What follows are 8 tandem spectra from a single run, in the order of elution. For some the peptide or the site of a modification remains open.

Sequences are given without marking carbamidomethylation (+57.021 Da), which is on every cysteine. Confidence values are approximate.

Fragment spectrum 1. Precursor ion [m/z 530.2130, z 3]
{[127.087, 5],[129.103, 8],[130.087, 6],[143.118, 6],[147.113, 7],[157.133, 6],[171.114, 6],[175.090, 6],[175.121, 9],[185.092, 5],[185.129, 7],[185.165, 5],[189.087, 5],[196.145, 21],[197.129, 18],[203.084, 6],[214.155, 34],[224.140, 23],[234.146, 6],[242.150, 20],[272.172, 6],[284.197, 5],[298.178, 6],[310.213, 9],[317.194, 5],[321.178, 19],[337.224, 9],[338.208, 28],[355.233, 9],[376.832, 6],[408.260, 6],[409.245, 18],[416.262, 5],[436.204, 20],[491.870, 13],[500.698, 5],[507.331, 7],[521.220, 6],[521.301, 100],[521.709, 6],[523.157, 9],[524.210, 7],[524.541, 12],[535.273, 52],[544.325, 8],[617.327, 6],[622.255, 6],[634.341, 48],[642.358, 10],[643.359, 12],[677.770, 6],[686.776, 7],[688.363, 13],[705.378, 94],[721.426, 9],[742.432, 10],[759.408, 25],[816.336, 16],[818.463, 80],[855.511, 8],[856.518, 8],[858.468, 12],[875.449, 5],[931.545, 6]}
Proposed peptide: DTEDMAAASDQVAAR with a calcium ion in place of two protons (+37.947 Da) (unlocalised)
Estimated confidence: 40%
Assignments: {"175.121": "y1", "189.087": "a2", "317.194": "y3", "416.262": "y4", "491.870": "y14+++", "524.210": "p-H2O+++", "524.541": "p-NH3+++", "544.325": "y5", "622.255": "y12++", "677.770": "y13-H2O++", "686.776": "y13++"}

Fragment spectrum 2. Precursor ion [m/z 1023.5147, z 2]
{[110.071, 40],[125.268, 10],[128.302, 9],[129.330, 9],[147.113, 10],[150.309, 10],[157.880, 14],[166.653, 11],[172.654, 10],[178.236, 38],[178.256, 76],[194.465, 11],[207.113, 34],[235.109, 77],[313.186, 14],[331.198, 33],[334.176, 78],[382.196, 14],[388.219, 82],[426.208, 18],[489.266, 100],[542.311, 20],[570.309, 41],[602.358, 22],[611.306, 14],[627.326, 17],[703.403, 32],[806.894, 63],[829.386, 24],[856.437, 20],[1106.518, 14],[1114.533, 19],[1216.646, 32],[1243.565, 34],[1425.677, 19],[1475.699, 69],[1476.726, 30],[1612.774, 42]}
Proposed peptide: AYVVHGSDGLDEVTITGPSK with an M+1 precursor
Estimated confidence: 99%
Elemental formula: C89H141N23O32 | Theoretical neutral mass: 2044.0113 Da | Residues the ladder does not order: A1-Y2, S7-D8, G9-D11, P18-S19
Assignments: {"110.071": "immonium H", "147.113": "y1", "207.113": "a2", "235.109": "b2", "313.186": "y3-H2O", "331.198": "y3", "334.176": "b3", "388.219": "y4", "489.266": "y5", "542.311": "a5", "570.309": "b5", "602.358": "y6", "627.326": "b6", "703.403": "y7", "806.894": "y16++", "829.386": "b8", "856.437": "y17++", "1114.533": "b11", "1216.646": "y12", "1243.565": "b12", "1425.677": "b14-H2O", "1475.699": "y15", "1612.774": "y16"}

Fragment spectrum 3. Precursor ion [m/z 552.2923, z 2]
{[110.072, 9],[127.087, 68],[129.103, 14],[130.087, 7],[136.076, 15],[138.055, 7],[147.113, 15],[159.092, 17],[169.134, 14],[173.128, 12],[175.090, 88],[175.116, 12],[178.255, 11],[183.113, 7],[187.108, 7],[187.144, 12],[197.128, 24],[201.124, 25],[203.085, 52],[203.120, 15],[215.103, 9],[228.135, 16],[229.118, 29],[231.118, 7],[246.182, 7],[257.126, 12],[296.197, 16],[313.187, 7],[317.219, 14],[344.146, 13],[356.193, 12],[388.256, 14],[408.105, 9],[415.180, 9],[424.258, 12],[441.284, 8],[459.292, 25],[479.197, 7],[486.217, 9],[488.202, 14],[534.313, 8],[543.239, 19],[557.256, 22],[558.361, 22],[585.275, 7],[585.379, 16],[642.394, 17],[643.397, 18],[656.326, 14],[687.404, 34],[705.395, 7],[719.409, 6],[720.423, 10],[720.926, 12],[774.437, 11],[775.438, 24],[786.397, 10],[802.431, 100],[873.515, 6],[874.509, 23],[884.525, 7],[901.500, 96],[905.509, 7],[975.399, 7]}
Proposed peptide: AMVDEVAAAVK
Estimated confidence: 99%
Elemental formula: C47H82N12O16S | Theoretical neutral mass: 1102.5692 Da | Residues the ladder does not order: A1-M2
Assignments: {"129.103": "y1-H2O", "130.087": "y1-NH3", "147.113": "y1", "175.090": "a2", "187.108": "internal VD-CO", "201.124": "internal EV-CO", "203.085": "b2", "203.120": "internal MV-CO", "215.103": "internal VD", "229.118": "internal EV", "231.118": "internal MV", "246.182": "y2", "313.187": "internal VAAA", "317.219": "y3", "344.146": "internal VDE", "388.256": "y4", "415.180": "internal DEVA", "459.292": "y5", "558.361": "y6", "687.404": "y7", "802.431": "y8", "901.500": "y9"}

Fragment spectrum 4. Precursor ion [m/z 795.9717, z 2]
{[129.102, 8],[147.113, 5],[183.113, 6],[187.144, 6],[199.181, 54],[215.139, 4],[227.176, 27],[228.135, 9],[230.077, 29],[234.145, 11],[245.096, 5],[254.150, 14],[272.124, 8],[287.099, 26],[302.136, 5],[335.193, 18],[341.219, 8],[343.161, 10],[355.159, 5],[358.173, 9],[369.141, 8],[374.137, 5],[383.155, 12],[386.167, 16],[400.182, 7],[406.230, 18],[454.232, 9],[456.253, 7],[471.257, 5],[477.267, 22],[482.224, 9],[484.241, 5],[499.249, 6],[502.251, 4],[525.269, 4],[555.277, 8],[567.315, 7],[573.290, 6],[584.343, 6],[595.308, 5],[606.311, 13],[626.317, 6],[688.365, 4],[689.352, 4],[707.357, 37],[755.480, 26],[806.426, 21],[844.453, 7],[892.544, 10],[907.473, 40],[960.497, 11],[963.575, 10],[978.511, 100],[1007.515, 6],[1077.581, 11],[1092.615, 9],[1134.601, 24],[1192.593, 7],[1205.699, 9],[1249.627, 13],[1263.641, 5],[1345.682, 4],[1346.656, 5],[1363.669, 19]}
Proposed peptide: VTAILEAHPGITVIR with an M+1 precursor
Estimated confidence: 85%
Elemental formula: C72H124N20O20 | Theoretical neutral mass: 1588.9301 Da | Residues the ladder does not order: V1-I4, P9-R15
Assignments: {"183.113": "b2-H2O", "254.150": "b3-H2O", "755.480": "y7", "892.544": "y8", "963.575": "y9", "1092.615": "y10", "1205.699": "y11"}

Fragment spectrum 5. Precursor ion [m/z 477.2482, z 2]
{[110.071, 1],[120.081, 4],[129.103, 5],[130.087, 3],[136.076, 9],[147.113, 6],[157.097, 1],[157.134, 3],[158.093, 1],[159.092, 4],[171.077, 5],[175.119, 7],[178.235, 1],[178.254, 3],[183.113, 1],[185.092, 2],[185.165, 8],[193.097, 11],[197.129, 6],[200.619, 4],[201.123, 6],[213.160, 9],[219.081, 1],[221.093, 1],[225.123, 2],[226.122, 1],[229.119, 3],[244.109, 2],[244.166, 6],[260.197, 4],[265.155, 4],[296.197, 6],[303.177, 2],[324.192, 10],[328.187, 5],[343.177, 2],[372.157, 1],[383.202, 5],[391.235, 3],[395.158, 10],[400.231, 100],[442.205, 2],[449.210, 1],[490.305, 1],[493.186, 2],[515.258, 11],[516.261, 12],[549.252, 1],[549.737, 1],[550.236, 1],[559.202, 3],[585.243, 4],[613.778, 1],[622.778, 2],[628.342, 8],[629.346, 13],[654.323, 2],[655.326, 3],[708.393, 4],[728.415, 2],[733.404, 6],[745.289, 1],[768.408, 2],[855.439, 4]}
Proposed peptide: GYGWVFPK
Estimated confidence: 75%
Assignments: {"120.081": "immonium F", "129.103": "y1-H2O", "130.087": "y1-NH3", "136.076": "immonium Y", "147.113": "y1", "159.092": "immonium W", "193.097": "a2", "221.093": "b2", "244.166": "y2", "391.235": "y3", "490.305": "y4", "733.404": "y6"}

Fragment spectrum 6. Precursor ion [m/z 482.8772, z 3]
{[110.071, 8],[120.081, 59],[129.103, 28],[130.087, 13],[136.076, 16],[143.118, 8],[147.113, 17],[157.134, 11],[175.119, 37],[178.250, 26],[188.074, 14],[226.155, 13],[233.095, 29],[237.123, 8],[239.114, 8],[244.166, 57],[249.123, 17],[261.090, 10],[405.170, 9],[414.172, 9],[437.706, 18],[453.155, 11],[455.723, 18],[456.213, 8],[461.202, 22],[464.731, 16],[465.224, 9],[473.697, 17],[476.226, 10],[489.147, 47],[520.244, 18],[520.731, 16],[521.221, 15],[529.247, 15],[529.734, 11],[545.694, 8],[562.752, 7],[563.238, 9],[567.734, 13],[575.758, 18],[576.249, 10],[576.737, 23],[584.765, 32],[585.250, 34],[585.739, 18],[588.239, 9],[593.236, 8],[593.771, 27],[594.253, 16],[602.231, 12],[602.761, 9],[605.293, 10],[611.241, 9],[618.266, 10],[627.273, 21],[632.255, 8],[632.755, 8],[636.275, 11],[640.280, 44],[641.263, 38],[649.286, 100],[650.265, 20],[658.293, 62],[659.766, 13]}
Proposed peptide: MEEEGTFDLLPK plus a calcium ion in place of two protons (+37.947 Da), site not determined
Estimated confidence: 90%
Taxon: Moorella thermoacetica
Assignments: {"120.081": "immonium F", "129.103": "y1-H2O", "130.087": "y1-NH3", "147.113": "y1", "226.155": "y2-H2O", "233.095": "a2", "244.166": "y2", "249.123": "internal TF", "261.090": "b2", "455.723": "y8-H2O++", "456.213": "y8-NH3++", "464.731": "y8++", "520.244": "y9-H2O++", "520.731": "y9-NH3++", "529.247": "y9++", "584.765": "y10-H2O++", "585.250": "y10-NH3++", "593.771": "y10++", "605.293": "y5-H2O", "649.286": "y11-H2O++", "658.293": "y11++"}

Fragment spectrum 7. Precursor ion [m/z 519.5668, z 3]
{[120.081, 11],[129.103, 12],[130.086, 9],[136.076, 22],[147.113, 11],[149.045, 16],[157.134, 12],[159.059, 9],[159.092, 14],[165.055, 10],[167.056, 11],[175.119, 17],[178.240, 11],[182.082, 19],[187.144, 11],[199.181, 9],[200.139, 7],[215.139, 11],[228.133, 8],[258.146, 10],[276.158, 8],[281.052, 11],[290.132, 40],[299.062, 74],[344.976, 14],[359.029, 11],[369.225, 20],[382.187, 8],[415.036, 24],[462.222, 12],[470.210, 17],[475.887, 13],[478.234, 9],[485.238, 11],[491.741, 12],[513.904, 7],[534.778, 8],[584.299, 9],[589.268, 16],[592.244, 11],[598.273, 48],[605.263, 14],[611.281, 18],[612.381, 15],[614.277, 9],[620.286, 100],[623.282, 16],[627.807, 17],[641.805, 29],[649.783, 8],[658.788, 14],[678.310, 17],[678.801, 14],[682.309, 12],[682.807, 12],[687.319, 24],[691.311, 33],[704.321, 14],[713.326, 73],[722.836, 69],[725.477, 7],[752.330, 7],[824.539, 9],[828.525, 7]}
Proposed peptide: unassigned

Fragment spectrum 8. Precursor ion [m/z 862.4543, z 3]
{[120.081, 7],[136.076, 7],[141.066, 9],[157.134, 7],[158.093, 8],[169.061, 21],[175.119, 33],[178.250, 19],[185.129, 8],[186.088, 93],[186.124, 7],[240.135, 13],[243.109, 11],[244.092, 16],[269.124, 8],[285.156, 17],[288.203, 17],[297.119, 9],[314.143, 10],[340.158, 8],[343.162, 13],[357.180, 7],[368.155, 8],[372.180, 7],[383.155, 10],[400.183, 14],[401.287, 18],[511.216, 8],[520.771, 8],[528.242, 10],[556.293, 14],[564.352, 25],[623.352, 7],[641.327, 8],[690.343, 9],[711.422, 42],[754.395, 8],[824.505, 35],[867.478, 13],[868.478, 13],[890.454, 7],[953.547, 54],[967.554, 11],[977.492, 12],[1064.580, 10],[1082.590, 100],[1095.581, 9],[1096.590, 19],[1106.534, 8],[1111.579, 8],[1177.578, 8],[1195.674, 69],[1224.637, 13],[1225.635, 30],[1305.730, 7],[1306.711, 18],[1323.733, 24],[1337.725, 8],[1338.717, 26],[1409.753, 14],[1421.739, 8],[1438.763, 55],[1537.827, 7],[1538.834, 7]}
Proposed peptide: LAAGAADTLQQALALAESSIDSGAAAAK
Estimated confidence: 90%
Elemental formula: C109H185N31O41 | Theoretical neutral mass: 2584.3344 Da | Residues the ladder does not order: L1-A2, A3-A12, L13-L15, S19-I20, D21-K28
Assignments: {"157.134": "a2", "185.129": "b2", "690.343": "y8", "890.454": "y10", "977.492": "y11", "1106.534": "y12", "1111.579": "b12", "1177.578": "y13"}

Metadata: organism=Moorella thermoacetica ATCC 39073. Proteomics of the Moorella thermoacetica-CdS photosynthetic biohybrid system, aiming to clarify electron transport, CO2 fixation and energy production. Proteins extracted with 1% SDS and 8 M urea, sonicated, trypsin digested, C18 spin column cleanup; EASY-nano-LC 1200 coupled to Orbitrap Fusion Lumos, DDA, label-free. Conditions of this sample: strain: ATCC 39073. Peptides were generated by digestion with trypsin. Acquisition: HCD on Orbitrap Fusion Lumos.